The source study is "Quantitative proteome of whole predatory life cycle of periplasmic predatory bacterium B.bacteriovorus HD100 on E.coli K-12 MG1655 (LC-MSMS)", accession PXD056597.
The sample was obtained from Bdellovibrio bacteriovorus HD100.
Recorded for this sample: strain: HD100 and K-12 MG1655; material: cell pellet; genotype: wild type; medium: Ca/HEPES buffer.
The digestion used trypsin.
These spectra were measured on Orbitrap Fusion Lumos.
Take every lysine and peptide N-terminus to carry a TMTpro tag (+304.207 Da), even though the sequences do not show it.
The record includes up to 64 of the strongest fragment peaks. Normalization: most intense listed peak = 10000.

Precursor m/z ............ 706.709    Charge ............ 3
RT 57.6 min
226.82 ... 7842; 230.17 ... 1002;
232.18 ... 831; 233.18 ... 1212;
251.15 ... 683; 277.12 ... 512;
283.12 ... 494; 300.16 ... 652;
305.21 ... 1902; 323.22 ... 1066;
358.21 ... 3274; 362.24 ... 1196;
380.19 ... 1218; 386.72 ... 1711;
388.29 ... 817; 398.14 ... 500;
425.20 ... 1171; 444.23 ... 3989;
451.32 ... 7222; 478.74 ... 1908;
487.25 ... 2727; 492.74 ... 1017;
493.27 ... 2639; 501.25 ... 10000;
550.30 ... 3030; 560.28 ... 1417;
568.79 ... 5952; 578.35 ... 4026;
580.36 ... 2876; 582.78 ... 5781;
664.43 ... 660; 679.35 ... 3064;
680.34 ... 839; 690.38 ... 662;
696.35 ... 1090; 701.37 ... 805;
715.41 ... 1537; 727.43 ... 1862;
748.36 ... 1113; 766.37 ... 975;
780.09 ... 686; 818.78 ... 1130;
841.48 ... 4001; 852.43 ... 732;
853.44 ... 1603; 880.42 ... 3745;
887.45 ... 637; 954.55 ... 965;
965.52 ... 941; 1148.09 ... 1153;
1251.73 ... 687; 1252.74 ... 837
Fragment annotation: 277.12: internal FE, 305.21: tag ion, 358.21: b4^2+, 386.72: b5^2+, 444.23: b6^2+, 451.32: y1, 492.74: b7-NH3^2+, 501.25: b7^2+, 550.30: y6-H2O^2+, 578.35: b3, 580.36: y2, 582.78: b8^2+, 696.35: b10^2+, 715.41: b4, 727.43: y3, 841.48: y4, 887.45: b6, 954.55: y5
Ranking:
#1 TTAHGDNYINFEK | confident
PTMs: only the fixed ones; Chemical formula: C82[13C]14H146N20[15N]4O29; Explained intensity: 51%; Cleavages seen: 10 of 12; Observed mass: 2117.105 Da; Residues whose order the peaks leave open: T1-A3